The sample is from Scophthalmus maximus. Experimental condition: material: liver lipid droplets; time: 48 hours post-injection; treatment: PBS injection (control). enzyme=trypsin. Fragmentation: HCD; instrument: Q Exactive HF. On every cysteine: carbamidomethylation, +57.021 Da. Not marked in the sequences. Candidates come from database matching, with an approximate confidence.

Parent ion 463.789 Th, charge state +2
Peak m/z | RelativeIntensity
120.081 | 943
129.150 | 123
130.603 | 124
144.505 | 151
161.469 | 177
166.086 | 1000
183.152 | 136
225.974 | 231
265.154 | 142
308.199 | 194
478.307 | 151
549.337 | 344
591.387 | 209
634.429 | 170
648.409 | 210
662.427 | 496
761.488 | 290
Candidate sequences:
* LPPLGLAVF, probability 98%
Formula: C47H75N9O10
Calculated monoisotopic mass: 925.5637 Da
Intensity explained: 80%
Backbone bonds with an ion: 5 of 8
Observed mass: 925.563 Da
Explained peaks:
- 120.081: imm F
- 166.086: y1
- 183.152: a2
- 265.154: y2
- 308.199: b3
- 478.307: b5
- 549.337: int PPLGLA
- 591.387: b6
- 634.429: a7
- 662.427: b7
- 761.488: b8